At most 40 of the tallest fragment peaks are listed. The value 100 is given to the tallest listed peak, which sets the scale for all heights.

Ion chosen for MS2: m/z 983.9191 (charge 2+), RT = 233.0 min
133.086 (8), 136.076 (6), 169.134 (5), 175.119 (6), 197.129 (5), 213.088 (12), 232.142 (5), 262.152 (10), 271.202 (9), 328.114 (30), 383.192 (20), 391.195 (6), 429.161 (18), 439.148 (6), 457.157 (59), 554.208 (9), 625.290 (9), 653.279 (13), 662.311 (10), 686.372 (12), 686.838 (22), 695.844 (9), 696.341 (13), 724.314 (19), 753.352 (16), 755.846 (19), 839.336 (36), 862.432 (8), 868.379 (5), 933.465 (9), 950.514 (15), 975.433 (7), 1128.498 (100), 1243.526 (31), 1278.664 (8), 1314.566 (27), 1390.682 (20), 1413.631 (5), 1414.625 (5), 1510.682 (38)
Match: PDDEPVADPYDQSFESR
Chance of being right: 0.99
Modifications: none; Formula: C84H119N21O34; Calculated mass: 1965.8228 Da; Precursor mass error: +0.4 ppm; Matched intensity: 77%; Organism: Homo sapiens; Precursor neutral mass: 1965.824 Da; Residues whose order the peaks leave open: P1-D2, P9-Y10, S13-F14
Labelled peaks:
imm. Y	136.076
int(PV-CO)	169.134
y1	175.119
int(PV)	197.129
b2	213.088
y2	262.152
b3	328.114
int(PVAD)	383.192
y3	391.195
a4	429.161
b4-H2O	439.148
b4	457.157
b5	554.208
y5	625.290
b6	653.279
b7	724.314
y6	753.352
y13²⁺	755.846
b8	839.336
y7	868.379
y9	1128.498
y10	1243.526
y11	1314.566
y12	1413.631
y12 M+1	1414.625
y13	1510.682

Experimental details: The biological material was derived from Homo sapiens. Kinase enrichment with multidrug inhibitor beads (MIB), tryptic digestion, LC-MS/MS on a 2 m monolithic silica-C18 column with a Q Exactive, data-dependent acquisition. Sample details: extract: multidrug inhibitor bead kinase enrichment; method: 2 m monolithic silica-C18 column, Q Exactive. Dissociation method: HCD.